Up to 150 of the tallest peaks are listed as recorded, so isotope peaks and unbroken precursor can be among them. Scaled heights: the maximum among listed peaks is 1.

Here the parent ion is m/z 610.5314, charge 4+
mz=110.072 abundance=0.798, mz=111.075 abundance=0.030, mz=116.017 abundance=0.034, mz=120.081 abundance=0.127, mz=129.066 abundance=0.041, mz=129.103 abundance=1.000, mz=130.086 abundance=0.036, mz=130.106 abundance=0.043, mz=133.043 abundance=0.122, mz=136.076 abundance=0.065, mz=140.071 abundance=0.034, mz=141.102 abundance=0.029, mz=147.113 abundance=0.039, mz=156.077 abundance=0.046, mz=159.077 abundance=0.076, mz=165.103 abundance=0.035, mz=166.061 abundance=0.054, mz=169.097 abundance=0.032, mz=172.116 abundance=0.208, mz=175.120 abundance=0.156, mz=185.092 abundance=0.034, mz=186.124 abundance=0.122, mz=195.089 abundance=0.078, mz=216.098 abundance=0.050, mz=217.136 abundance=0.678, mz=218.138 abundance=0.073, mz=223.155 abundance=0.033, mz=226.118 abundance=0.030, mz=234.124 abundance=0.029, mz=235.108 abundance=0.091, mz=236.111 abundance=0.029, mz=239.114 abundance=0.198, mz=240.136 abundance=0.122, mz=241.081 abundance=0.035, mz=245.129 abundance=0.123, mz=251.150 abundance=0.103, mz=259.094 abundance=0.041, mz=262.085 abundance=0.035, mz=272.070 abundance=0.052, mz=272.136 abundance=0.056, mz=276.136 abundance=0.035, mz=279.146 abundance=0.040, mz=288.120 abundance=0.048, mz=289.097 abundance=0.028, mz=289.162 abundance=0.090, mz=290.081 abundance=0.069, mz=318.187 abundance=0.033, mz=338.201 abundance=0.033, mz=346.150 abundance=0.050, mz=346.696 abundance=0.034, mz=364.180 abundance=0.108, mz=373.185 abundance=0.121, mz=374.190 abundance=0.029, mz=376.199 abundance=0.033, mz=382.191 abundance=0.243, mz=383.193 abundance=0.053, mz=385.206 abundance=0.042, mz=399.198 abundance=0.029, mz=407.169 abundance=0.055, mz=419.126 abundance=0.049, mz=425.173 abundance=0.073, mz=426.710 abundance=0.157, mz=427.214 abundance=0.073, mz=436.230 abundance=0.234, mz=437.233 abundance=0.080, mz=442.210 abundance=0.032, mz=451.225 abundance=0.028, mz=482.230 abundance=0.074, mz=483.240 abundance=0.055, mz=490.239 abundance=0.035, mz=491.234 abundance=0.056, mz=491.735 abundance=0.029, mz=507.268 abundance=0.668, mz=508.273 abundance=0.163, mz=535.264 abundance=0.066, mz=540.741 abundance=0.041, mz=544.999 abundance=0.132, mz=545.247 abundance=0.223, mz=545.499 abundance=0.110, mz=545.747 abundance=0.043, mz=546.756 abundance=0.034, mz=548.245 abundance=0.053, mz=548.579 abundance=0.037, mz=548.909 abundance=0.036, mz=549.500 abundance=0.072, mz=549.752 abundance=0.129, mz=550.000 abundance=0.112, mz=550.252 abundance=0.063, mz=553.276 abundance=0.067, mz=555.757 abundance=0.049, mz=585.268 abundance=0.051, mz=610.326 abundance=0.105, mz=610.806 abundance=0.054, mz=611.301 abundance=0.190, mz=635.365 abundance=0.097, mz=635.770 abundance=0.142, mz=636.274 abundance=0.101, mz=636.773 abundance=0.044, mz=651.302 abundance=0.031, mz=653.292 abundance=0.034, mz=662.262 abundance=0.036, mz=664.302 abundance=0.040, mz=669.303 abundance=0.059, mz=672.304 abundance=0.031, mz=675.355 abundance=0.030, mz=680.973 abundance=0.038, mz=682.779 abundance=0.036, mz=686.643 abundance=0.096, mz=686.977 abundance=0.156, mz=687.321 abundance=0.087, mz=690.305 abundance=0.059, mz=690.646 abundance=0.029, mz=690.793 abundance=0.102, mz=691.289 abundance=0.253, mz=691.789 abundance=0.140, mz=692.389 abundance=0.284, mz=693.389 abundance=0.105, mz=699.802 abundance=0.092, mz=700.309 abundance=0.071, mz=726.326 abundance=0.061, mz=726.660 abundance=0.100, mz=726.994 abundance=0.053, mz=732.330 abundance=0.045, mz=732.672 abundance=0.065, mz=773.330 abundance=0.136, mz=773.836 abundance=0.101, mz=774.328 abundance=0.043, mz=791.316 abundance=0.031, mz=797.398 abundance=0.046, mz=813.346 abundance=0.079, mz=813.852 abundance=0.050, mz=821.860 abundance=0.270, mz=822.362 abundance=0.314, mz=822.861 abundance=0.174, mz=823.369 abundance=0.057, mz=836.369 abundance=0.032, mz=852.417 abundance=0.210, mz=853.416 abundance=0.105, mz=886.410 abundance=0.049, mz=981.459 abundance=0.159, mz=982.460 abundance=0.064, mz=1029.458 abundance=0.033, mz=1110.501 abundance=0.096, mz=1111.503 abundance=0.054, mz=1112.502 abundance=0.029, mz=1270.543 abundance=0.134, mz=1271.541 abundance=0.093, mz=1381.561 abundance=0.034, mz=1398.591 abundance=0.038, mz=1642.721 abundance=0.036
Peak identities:
110.072: imm(H)
111.075: imm(H) isotope
120.081: imm(F)
133.043: imm(C(cam))
159.077: int. TG
175.120: y1
186.124: int. GK
217.136: a2
218.138: a2 isotope
223.155: int. IH-CO
239.114: int. HT
241.081: int. EE-H2O
245.129: b2
251.150: int. IH
259.094: int. EE
262.085: int. C[+57.0215]E-CO
272.070: int. C[+57.0215]E-H2O
272.136: y2-NH3
276.136: int. FQ
288.120: int. TGE
289.097: int. QC[+57.0215]
289.162: y2
290.081: int. C[+57.0215]E
318.187: y5^2+
346.696: y6^2+
364.180: b3-H2O
373.185: int. PFQ
374.190: int. PFQ isotope
382.191: b3
383.193: b3 isotope
399.198: b7^2+
419.126: int. C[+57.0215]EE
426.710: y7^2+
427.214: y7^2+ isotope
436.230: y3
437.233: y3 isotope
482.230: y8-H2O^2+
483.240: b4
490.239: y4-NH3
491.234: y8^2+
491.735: y8^2+ isotope
507.268: y4
508.273: y4 isotope
548.245: y13^3+
548.579: y13^3+ isotope
548.909: y13^3+ 2nd isotope
549.500: y18^4+
549.752: y18^4+ isotope
550.000: y18^4+ 2nd isotope
550.252: y18^4+ 3rd isotope
555.757: y9^2+
635.365: y5
635.770: y10^2+
636.274: y10^2+ isotope
636.773: y10^2+ 2nd isotope
651.302: b6-H2O
662.262: int. PFQC[+57.0215]E
669.303: b6
675.355: y6-NH3
686.643: y17^3+
686.977: y17^3+ isotope
690.793: y11-H2O^2+
691.289: y11-NH3^2+
691.789: y11-NH3^2+ isotope
692.389: y6
693.389: y6 isotope
699.802: y11^2+
700.309: y11^2+ isotope
732.330: y18^3+
773.330: y12^2+
773.836: y12^2+ isotope
797.398: b7
813.346: y13-NH3^2+
813.852: y13-NH3^2+ isotope
821.860: y13^2+
822.362: y13^2+ isotope
822.861: y13^2+ 2nd isotope
823.369: y13^2+ 3rd isotope
852.417: y7
853.416: y7 isotope
981.459: y8
982.460: y8 isotope
1029.458: y17^2+
1110.501: y9
1111.503: y9 isotope
1112.502: y9 2nd isotope
1270.543: y10
1271.541: y10 isotope
1381.561: y11-NH3
1398.591: y11
1642.721: y13
Ranking: {"MIHTGEKPFQC[+57.0215]EEC[+57.0215]GKAFNR": "very high, 99%"}
Modified residues: carbamidomethylation on C11 and carbamidomethylation on C14
Monoisotopic mass: 2438.0930 Da
Intensity explained: 70%
Measured neutral mass: 2438.096 Da
Order not shown by the fragments: M1-I2, G5-E6

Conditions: Recorded for this sample: run type: standard. The spectra were recorded with HCD fragmentation. Origin: chemical peptide synthesis.